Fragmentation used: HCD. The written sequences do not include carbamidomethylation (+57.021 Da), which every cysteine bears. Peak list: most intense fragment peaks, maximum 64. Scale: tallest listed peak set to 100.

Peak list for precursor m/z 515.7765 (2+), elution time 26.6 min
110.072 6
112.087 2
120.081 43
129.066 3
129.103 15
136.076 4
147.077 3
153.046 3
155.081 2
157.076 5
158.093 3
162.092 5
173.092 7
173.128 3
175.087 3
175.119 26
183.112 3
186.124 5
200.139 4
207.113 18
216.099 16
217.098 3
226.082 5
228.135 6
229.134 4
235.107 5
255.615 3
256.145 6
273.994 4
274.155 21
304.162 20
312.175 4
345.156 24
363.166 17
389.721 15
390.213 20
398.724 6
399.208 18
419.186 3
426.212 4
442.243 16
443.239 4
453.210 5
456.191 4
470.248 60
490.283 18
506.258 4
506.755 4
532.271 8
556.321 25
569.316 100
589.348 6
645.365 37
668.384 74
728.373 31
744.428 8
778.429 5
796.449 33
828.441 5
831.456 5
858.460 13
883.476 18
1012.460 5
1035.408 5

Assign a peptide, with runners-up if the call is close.
#1 FSQVVASHR (99%)

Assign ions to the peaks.
imm H = 110.072, imm R-NH3 = 112.087, imm F = 120.081, y1-NH3 = 158.093, y1 = 175.119, int QV-CO = 200.139, a2 = 207.113, int SQ = 216.099, b2-H2O = 217.098, int QV = 228.135, b2 = 235.107, y2 = 312.175, b3-H2O = 345.156, b3 = 363.166, y7-H2O^2 = 389.721, y7-NH3^2 = 390.213, y7^2 = 398.724, y3 = 399.208, y8^2 = 442.243, y4 = 470.248, y5 = 569.316, y6 = 668.384, y7-H2O = 778.429, y7 = 796.449, y8 = 883.476

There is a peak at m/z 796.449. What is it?
The m/z 796.449 peak is y7, meaning the last 7 residues (QVVASHR), charge 1+.